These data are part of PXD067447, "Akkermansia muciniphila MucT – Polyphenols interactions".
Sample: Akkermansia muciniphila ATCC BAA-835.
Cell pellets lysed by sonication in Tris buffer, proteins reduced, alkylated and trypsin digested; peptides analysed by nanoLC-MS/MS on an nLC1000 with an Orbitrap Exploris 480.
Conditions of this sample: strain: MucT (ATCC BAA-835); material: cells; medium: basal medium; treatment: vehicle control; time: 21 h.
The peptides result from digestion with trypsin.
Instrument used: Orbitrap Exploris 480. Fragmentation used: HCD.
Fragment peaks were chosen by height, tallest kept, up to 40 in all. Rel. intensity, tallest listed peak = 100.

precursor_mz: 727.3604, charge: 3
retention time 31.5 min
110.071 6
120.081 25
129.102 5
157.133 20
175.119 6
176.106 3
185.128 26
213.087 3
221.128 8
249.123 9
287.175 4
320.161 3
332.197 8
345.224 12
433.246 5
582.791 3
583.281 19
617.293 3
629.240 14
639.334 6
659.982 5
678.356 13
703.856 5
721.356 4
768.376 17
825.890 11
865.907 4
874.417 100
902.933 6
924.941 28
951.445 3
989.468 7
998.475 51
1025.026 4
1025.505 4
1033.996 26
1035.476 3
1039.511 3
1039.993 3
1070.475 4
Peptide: IAFTPDEEIGRGTDAFDVAR
Confidence: 99%
Elemental formula: C95H146N26O33 | Monoisotopic mass: 2179.0546 Da | Protein: Peptidase T (pepT, B2UNN9) | Location: 170-189 | Species: Akkermansia muciniphila
Interpreted peaks: {"874.417": "y16++", "998.475": "y18++", "924.941": "y17++", "1033.996": "y19++", "185.128": "b2", "120.081": "immonium F", "157.133": "a2", "768.376": "y14++", "678.356": "y6", "345.224": "y3", "825.890": "y15++", "249.123": "int. FT", "221.128": "int. FT-CO", "332.197": "b3", "989.468": "y18-H2O++", "175.119": "y1", "639.334": "y12++", "703.856": "y13++", "433.246": "b4", "865.907": "y16-NH3++", "721.356": "parent-H2O+++", "320.161": "int. AFT", "582.791": "y11++", "951.445": "y9", "213.087": "int. PD"}